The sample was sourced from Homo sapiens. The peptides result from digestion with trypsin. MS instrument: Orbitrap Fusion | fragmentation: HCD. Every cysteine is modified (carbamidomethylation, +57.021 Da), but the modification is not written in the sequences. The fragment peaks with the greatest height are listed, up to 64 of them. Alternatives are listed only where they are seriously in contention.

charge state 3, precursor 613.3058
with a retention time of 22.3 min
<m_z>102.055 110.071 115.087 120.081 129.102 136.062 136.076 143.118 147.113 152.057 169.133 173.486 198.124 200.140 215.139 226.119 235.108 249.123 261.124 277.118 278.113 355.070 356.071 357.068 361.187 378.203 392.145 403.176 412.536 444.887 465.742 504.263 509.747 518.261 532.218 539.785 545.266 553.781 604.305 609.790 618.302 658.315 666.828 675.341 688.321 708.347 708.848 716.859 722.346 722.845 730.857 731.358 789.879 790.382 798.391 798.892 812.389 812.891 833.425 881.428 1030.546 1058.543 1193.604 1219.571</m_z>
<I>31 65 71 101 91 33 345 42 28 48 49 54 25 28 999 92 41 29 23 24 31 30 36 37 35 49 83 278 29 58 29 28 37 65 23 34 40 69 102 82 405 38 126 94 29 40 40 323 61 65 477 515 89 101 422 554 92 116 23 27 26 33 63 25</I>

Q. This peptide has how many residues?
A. A total of 15 residues.

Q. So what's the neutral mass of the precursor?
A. By the relation M = (m/z − 1.00728) × 3, M is 1836.896 Da.

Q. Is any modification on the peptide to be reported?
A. Nope.

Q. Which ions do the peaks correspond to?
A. 215.139 y2 | 378.203 y3 | 403.176 b3 | 532.218 b4 | 688.321 b5 | 518.261 b8^2+ | 553.781 b9^2+ | 618.302 b10^2+ | 666.828 b11^2+ | 730.857 b12^2+ | 812.389 b13^2+ | 881.428 b7-NH3 | 509.747 b8-NH3^2+ | 545.266 b9-NH3^2+ | 609.790 b10-NH3^2+ | 658.315 b11-NH3^2+ | 722.346 b12-NH3^2+ | 198.124 internal-PQ-CO | 226.119 internal-PQ | 261.124 internal-YP | 102.055 imm. E | 110.071 imm. H | 136.076 imm. Y | 722.845 b12-NH3^2+ M+1 | 731.358 b12^2+ M+1 | 812.891 b13^2+ M+1

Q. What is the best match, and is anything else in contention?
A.
#1 RMDERPIHAEPQYPV | 0.99